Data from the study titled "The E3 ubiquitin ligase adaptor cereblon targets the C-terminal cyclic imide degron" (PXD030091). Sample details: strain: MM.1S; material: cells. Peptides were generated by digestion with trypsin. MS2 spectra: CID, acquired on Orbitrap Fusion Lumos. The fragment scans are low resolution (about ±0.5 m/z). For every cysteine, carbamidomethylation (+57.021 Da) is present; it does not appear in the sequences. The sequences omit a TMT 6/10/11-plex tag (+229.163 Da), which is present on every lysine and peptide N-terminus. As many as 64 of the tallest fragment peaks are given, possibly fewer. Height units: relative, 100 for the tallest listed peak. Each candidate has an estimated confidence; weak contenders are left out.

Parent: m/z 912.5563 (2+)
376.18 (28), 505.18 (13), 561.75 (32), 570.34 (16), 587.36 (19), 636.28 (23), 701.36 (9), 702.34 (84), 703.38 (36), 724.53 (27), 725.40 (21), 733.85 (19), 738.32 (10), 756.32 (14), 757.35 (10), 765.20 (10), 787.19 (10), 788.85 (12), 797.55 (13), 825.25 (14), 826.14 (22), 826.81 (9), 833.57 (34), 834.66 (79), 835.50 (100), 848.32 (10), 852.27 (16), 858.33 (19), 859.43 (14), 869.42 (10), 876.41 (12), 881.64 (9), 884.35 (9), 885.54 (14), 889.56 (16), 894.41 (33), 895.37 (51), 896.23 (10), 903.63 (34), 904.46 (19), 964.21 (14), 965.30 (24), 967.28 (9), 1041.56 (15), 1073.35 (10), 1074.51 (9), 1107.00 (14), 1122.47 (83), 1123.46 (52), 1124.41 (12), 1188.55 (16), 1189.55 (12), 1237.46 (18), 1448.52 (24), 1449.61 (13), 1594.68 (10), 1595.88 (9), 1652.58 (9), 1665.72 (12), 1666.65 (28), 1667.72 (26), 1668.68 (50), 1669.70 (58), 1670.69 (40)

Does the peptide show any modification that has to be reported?
No, none.

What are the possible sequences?
KDKEMEK (almost certain)

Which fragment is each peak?
376.18: y1
505.18: y2
636.28: y3
765.20: y4
1122.47: y5
561.75: y5²⁺
1237.46: y6
587.36: b1
702.34: b2
1188.55: b4
1041.56: b3-H2O
903.63: precursor-H2O²⁺
703.38: b2 iso1
1123.46: y5 iso1
1189.55: b4 iso1

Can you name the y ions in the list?
y1, y2, y3, y4, y5 and y6.

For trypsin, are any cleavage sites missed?
Total missed: 2 (after K1 and K3).

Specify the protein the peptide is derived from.
Protein CDV3 homolog (CDV3, Q9UKY7, Homo sapiens), residues 209 to 215 (shared; other genes: 1).